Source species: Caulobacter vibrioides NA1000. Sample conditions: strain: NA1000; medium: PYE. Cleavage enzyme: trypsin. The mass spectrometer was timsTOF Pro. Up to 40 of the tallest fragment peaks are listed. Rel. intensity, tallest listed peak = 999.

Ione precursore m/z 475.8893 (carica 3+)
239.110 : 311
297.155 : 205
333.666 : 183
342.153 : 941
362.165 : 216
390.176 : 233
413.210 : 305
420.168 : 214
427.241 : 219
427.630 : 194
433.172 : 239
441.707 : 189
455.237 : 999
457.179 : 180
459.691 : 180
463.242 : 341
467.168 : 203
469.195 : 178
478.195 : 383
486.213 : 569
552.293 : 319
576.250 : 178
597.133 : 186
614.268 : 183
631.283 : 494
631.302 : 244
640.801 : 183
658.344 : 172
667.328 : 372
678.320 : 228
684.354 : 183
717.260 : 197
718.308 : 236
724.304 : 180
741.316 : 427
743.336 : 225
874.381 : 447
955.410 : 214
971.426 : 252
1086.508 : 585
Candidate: FGHLPDQSMHEK [0.99]
PTMs: none
Molecular formula: C62H92N18O19S
Theoretical neutral mass: 1424.6507 Da
Intensity explained: 48%
Bonds covered: 7 of 11
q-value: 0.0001
Protein match: Isocitrate lyase (CCNA_01841, A0A0H3C983)
Position in protein: 114-125
Assigned peaks: b4 (455.237), b3 (342.153), y8^2 (486.213), y5 (631.283), y7 (874.381), y6-18 (741.316), b6 (667.328), b5 (552.293), y3 (413.210), y8 (971.426), a4 (427.241), b8^2 (441.707), y5-17 (614.268)